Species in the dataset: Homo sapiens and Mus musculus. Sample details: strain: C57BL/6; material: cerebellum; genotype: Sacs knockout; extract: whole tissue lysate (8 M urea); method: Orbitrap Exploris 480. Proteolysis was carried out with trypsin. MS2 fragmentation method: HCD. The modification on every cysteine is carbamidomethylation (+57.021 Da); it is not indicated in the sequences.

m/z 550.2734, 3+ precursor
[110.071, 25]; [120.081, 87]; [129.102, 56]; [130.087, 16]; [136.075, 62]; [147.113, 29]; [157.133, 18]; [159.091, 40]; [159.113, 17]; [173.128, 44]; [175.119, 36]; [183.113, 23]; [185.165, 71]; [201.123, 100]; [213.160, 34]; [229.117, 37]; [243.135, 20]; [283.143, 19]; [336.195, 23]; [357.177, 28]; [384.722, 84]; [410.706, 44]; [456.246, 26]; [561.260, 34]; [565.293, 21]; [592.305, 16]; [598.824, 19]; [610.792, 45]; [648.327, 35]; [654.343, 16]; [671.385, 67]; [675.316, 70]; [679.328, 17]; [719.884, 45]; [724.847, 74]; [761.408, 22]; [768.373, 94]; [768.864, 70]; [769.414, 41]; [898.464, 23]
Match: LSVEVWDWDRTSR (confidence 0.99)
Chemical formula: C73H109N21O23 | Precursor mass error: -1.3 ppm | Share of listed intensity explained: 31% | Bond coverage: 6 of 12 | Precursor neutral mass: 1647.798 Da
Peak labels:
mz,ion
175.119,y1
410.706,y6++
561.260,y8++
610.792,y9++
675.316,y10++
724.847,y11++
201.123,b2
183.113,b2-H2O
173.128,a2
159.091,W immonium